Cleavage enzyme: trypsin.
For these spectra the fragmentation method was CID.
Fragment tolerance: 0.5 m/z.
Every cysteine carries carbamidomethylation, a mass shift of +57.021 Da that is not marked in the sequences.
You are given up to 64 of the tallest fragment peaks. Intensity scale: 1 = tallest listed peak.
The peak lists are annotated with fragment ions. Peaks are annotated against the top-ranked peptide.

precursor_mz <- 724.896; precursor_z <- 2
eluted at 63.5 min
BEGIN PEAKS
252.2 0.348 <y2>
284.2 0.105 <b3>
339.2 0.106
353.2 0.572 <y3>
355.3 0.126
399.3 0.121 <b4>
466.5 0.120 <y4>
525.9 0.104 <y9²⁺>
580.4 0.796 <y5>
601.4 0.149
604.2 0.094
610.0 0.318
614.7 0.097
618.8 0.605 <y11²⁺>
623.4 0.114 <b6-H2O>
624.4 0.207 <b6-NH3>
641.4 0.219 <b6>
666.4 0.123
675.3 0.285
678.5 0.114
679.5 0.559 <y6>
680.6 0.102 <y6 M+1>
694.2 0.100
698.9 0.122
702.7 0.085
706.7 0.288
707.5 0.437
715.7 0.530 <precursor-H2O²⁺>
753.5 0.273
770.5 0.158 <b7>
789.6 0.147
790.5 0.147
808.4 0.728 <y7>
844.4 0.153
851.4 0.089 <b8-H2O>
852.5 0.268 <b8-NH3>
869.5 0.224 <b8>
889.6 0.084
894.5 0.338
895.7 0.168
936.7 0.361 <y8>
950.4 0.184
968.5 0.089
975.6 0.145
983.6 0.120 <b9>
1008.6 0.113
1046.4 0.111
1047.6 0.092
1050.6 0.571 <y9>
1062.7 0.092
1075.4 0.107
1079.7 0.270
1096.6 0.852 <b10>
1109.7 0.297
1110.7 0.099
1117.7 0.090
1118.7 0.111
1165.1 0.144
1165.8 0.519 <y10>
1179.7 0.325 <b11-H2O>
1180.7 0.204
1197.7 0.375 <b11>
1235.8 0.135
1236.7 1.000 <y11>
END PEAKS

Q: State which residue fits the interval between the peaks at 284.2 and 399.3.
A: Measured gap 115.1 versus residue mass 115.0: a match to aspartate (D).

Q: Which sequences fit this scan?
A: VLADNQEVNLTPK(+8) (prob. 99%)